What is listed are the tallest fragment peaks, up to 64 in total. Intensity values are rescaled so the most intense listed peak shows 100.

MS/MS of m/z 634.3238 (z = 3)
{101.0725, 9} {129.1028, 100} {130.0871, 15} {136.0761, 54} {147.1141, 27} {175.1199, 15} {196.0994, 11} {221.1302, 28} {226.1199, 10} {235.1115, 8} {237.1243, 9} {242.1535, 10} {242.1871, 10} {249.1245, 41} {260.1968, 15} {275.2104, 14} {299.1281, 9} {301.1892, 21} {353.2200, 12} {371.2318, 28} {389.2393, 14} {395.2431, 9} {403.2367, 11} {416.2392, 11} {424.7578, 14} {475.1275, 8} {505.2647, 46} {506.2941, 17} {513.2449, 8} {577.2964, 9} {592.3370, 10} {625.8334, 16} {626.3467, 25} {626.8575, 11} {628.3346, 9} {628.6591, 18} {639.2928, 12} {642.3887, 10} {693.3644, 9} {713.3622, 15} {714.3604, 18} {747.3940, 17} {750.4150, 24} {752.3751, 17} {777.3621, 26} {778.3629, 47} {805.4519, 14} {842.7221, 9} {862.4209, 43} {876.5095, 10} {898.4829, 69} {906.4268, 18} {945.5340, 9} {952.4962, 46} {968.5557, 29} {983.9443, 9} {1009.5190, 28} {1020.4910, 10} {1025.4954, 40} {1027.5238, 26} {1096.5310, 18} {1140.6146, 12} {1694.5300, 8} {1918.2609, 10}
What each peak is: 147.11 [y1]; 275.21 [y2]; 747.39 [y6]; 862.42 [y7]; 1025.50 [y8]; 513.24 [y8^2]; 1096.53 [y9]; 642.39 [b6]; 805.45 [b7]; 403.24 [b7^2]; 876.51 [b8]; 129.10 [y1-H2O]; 130.09 [y1-NH3]; 628.33 [precursor-H2O^3]; 628.66 [precursor-NH3^3]; 136.08 [Y immonium]
Ranked matches:
* KGNKITYAYDDDELKK, probable, 90%
Modifications: none | Molecular formula: C84H133N21O29 | Mass error: -4.3 ppm | Matched intensity: 32% | Bonds covered: 7 of 15 | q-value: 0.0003 | From protein: DNA gyrase subunit B (gyrB, A0A8S0WL58) | Taxon: Acididesulfobacillus acetoxydans | Precursor neutral mass: 1899.950 Da
Probable second peptide in the scan: KIEPGHFAEIK/2 at m/z 634.86, with 242.19 [b2]; 260.20 [y2]; 371.23 [b3]; 898.48 [y8]; 1009.52 [b9]; 1027.52 [y9]; 1140.61 [y10]

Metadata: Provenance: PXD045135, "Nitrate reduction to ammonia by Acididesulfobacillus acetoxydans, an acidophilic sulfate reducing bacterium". Source species: Acididesulfobacillus acetoxydans. Recorded for this sample: strain: DSM 29876; material: cells; medium: anoxic basal medium with glycerol and yeast extract; time: mid-exponential phase; treatment: sulfate as electron acceptor (20 mM sulfate). Proteins were cut into peptides with trypsin. Fragmentation: HCD; instrument: Orbitrap Exploris 480.